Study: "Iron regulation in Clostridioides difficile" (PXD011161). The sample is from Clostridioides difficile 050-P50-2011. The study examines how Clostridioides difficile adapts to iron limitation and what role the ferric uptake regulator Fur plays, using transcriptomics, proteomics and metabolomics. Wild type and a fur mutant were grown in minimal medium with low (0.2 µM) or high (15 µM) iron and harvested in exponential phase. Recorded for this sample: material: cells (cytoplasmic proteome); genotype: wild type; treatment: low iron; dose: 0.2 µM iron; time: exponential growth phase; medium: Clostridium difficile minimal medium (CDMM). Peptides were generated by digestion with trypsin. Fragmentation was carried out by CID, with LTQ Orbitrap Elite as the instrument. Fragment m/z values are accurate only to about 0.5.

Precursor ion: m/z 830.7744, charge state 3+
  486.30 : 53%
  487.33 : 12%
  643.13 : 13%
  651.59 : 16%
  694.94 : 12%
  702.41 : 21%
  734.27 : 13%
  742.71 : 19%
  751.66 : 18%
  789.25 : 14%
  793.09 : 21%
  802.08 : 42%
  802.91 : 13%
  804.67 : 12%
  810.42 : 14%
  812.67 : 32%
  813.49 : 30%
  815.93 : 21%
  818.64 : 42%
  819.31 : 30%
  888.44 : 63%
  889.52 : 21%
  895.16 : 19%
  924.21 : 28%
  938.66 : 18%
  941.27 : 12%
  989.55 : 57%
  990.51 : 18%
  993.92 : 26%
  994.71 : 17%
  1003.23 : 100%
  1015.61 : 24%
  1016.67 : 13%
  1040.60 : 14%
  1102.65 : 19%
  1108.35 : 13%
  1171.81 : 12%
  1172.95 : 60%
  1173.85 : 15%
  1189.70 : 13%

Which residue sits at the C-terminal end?
That is lysine (K).

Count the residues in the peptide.
Its length is 23 residues.

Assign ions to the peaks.
1003.23 = b19 2+, 888.44 = y8, 1172.95 = b22 2+, 989.55 = y9, 486.30 = y4, 802.08 = b15 2+, 1015.61 = b9, 793.09 = b15-H2O 2+ or y22 3+, 702.41 = y6, 889.52 = y8 iso1, 1102.65 = b10 or y10, 895.16 = b17 2+, 751.66 = b14 2+, 990.51 = y9 iso1, 938.66 = b18 2+, 651.59 = b12 2+, 1108.35 = b21 2+, 1016.67 = b9 iso1, 487.33 = y4 iso1, 694.94 = b13 2+ or y13 2+

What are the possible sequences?
#1 ILDAKDLFVSQASLTGESEPIEK - 99%